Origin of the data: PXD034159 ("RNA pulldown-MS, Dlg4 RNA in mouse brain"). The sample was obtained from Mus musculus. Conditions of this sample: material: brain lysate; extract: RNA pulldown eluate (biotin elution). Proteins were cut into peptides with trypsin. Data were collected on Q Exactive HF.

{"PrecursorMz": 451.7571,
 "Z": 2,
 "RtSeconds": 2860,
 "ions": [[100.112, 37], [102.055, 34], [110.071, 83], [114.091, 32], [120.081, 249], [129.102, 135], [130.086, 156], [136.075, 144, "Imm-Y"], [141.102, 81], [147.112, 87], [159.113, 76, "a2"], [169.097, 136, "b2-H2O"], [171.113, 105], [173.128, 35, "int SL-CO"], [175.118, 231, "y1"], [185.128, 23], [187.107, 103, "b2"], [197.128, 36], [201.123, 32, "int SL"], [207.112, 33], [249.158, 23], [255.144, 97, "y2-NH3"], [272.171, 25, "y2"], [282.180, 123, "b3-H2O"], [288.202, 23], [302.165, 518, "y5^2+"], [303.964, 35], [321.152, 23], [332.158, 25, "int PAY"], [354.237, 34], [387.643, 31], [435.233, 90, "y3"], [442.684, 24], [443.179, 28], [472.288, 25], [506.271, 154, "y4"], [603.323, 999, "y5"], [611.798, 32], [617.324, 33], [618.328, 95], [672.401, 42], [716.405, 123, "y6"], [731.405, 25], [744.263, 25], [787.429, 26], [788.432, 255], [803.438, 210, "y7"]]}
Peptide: VSLPAYPR (prob. 0.99)
Modified residues: none
Chemical formula: C42H67N11O11
Error: -2.8 ppm
Intensity explained: 63%
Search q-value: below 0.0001
Source protein: Neurocan core protein (Ncan, P55066)
Location: 110-117
Measured neutral mass: 901.500 Da
Stretches of unproven order: none